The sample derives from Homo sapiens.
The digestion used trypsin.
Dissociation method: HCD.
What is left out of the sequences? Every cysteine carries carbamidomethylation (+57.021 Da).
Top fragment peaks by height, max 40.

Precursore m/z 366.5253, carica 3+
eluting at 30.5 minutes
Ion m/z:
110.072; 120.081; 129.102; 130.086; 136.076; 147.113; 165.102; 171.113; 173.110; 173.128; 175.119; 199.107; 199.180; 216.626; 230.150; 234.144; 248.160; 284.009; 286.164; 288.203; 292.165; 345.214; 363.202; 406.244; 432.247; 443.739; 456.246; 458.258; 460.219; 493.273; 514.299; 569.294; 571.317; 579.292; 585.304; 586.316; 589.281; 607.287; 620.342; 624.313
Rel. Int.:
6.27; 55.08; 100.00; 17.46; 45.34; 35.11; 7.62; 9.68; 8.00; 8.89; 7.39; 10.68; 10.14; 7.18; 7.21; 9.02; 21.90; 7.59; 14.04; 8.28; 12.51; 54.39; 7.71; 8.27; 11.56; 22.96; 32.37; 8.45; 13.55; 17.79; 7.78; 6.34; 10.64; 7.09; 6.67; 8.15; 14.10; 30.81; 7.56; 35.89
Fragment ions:
m/z 129.102: y1-H2O
m/z 120.081: immonium F
m/z 345.214: y3
m/z 136.076: immonium Y
m/z 147.113: y1
m/z 607.287: b5-H2O
m/z 248.160: y2
m/z 130.086: y1-NH3
m/z 460.219: b4-H2O
m/z 292.165: internal-YK
m/z 199.107: internal-PT
m/z 171.113: internal-PT-CO
m/z 173.110: y3++
m/z 620.342: y5
m/z 230.150: y2-H2O
Proposed peptide: EGYKFQPTK 99%
Modified residues: none
Molecular formula: C51H76N12O15
Calculated monoisotopic mass: 1096.5553 Da
Protein match: E3 ubiquitin-protein ligase UBR4 (UBR4, Q5T4S7)
Protein positions: 4843-4851
Residues whose order the peaks leave open: E1-K4, F5-Q6